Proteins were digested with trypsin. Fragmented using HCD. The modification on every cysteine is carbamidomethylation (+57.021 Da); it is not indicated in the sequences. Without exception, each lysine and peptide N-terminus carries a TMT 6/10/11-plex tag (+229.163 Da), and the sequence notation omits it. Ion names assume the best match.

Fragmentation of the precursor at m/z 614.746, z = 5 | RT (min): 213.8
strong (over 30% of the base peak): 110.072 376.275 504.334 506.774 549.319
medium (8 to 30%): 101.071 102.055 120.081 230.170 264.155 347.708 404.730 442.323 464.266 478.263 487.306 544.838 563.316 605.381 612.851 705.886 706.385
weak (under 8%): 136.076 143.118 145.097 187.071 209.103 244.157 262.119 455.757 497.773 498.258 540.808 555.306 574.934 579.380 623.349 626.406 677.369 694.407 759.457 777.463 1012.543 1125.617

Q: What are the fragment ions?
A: [(376.275, "y1"), (504.334, "y2"), (605.381, "y3"), (777.463, "y5"), (442.323, "b2"), (579.380, "b3"), (694.407, "b4"), (347.708, "b4^2"), (404.730, "b5^2"), (478.263, "b6^2"), (1012.543, "b7"), (506.774, "b7^2"), (1125.617, "b8"), (563.316, "b8^2"), (612.851, "b9^2"), (677.369, "b10^2"), (705.886, "b11^2"), (487.306, "y2-NH3"), (244.157, "y2-NH3^2"), (759.457, "y5-H2O"), (497.773, "b7-H2O^2"), (498.258, "b7-NH3^2"), (187.071, "int(EG)"), (209.103, "int(HA)"), (262.119, "int(NF)"), (101.071, "imm(Q)"), (102.055, "imm(E)"), (110.072, "imm(H)"), (120.081, "imm(F)"), (230.170, "whole tag"), (706.385, "b11^2 M+1")]

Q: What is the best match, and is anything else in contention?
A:
#1 VIHDNFGIVEGLM[Oxidation]TTVHAITATQK [99%]

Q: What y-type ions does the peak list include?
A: y1, y2, y3 and y5.

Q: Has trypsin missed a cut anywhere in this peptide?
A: Zero.